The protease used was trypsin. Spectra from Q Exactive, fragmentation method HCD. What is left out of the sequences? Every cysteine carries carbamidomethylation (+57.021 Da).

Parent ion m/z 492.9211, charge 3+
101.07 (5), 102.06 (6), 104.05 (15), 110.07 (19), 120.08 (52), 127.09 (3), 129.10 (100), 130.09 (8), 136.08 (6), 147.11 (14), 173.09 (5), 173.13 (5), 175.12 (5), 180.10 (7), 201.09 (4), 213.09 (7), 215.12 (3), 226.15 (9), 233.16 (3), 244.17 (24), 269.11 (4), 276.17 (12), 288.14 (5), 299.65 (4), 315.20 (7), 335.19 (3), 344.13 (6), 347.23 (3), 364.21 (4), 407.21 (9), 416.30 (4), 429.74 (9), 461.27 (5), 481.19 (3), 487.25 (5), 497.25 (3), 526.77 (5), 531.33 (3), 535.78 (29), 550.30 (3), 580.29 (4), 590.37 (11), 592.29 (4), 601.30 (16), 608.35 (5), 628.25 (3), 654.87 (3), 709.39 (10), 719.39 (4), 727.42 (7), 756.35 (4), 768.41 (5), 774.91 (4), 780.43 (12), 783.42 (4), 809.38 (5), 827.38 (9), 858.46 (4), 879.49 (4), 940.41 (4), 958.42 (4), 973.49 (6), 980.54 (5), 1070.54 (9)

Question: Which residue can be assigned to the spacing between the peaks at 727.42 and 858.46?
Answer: Here the gap is 131.04, a match for methionine (M) with its residue mass of 131.04.

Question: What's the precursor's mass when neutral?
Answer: The value is 1475.741 Da, the product of (m/z − 1.00728) and 3.

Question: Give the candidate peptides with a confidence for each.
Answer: FKMPDMHFKAPK (almost certain, 99%)

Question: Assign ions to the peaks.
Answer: Imm-M (104.05) | Imm-H (110.07) | Imm-F (120.08) | y1-H2O (129.10) | y1-NH3 (130.09) | y1 (147.11) | internal-PD (213.09) | y2-H2O (226.15) | y2 (244.17) | internal-MH (269.11) | b2 (276.17) | y3 (315.20) | internal-MPD (344.13) | y6²⁺ (364.21) | b3 (407.21) | y7²⁺ (429.74) | internal-PDMH (481.19) | y8²⁺ (487.25) | y9-H2O²⁺ (526.77) | y9²⁺ (535.78) | y5 (590.37) | y10-H2O²⁺ (592.29) | y10²⁺ (601.30) | internal-PDMHF (628.25) | y6 (727.42) | internal-PDMHFK (756.35) | y7 (858.46) | y8 (973.49) | y9 (1070.54)

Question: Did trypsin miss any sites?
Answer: Missed cleavage count: 2; located after K2 and K9.